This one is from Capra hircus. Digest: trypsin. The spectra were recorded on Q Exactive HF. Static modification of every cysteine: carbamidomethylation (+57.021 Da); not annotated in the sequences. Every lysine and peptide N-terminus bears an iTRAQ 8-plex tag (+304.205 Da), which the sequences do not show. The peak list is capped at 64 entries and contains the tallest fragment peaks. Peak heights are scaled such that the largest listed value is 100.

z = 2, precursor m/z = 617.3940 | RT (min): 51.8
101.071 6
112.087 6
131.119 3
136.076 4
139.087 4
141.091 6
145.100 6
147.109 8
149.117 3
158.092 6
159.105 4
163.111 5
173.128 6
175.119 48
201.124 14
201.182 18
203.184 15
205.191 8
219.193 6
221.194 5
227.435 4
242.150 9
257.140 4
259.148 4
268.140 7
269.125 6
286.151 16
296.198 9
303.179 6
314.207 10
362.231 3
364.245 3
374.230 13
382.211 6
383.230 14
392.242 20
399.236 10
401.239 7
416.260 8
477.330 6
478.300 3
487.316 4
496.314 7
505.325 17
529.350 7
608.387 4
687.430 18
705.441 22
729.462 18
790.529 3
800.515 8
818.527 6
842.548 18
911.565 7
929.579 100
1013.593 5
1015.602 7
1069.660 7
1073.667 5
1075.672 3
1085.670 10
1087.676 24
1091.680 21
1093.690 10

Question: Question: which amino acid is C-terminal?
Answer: Arginine, i.e. R.

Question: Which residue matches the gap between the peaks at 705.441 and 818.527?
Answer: The gap equals 113.086 and corresponds to leucine or isoleucine (L/I), which has a residue mass of 113.084.

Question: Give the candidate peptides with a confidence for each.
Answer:
#1 SLLSILQR (99%)

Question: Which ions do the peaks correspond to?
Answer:
mz,ion
101.071,immonium Q
112.087,immonium R-NH3
158.092,y1-NH3
175.119,y1
286.151,y2-NH3
296.198,int(LLS-H2O)
303.179,y2
314.207,int(LLS)
364.245,a1
392.242,b1
399.236,y3-NH3
416.260,y3
477.330,a2
487.316,b2-H2O
505.325,b2
529.350,y4
608.387,p-H2O++
687.430,b4-H2O
705.441,b4
729.462,y6
790.529,a5
800.515,b5-H2O
818.527,b5
842.548,y7

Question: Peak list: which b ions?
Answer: b1, b2, b4 and b5.

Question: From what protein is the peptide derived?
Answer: HECT-type E3 ubiquitin transferase (HUWE1, A0A452FFI7), residues 3195 to 3202.